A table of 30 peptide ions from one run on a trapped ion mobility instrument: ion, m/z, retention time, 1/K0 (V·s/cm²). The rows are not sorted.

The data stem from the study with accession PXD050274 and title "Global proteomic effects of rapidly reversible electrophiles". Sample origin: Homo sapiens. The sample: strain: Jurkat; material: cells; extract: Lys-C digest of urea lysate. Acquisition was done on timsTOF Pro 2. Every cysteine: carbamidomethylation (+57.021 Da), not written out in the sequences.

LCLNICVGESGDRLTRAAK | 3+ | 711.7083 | 29.8 min | 0.974
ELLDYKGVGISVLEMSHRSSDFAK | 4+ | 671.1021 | 37.8 min | 0.925
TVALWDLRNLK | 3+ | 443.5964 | 36.5 min | 0.772
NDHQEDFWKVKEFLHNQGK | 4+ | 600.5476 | 29.9 min | 0.824
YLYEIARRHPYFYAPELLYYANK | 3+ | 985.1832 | 38.7 min | 0.978
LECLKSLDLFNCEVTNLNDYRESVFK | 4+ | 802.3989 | 44.6 min | 0.970
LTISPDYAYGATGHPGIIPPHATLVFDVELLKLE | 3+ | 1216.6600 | 47.9 min | 1.205
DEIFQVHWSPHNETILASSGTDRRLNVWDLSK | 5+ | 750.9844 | 38.7 min | 0.996
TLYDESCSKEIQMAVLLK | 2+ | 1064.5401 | 37.2 min | 1.243
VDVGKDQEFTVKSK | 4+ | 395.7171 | 20.0 min | 0.757
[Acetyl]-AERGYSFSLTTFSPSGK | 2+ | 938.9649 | 38.4 min | 1.127
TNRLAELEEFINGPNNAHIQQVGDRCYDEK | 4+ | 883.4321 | 35.7 min | 0.940
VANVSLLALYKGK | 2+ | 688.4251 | 33.2 min | 1.039
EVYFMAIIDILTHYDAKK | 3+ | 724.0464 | 54.1 min | 0.950
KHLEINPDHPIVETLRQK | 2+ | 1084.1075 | 23.7 min | 1.233
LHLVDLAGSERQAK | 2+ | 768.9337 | 25.2 min | 1.089
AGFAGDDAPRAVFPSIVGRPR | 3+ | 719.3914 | 32.4 min | 1.000
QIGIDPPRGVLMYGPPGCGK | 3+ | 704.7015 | 34.8 min | 0.893
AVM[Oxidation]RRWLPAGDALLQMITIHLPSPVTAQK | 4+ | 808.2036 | 47.1 min | 1.010
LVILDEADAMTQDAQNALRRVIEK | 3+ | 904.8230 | 49.7 min | 1.016
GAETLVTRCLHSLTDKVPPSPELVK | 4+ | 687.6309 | 36.1 min | 0.983
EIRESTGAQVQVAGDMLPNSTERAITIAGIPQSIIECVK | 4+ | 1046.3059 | 44.1 min | 1.233
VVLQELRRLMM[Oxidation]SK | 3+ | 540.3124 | 34.2 min | 0.793
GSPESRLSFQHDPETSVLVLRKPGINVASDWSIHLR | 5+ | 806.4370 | 36.3 min | 1.014
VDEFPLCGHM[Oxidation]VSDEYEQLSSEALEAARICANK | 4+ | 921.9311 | 42.7 min | 0.976
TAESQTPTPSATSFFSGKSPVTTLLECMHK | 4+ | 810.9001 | 43.0 min | 1.048
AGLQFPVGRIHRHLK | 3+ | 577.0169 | 22.8 min | 0.834
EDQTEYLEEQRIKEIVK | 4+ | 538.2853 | 23.2 min | 0.810
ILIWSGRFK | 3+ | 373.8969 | 32.7 min | 0.718
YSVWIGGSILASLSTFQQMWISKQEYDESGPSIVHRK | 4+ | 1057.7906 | 53.5 min | 1.136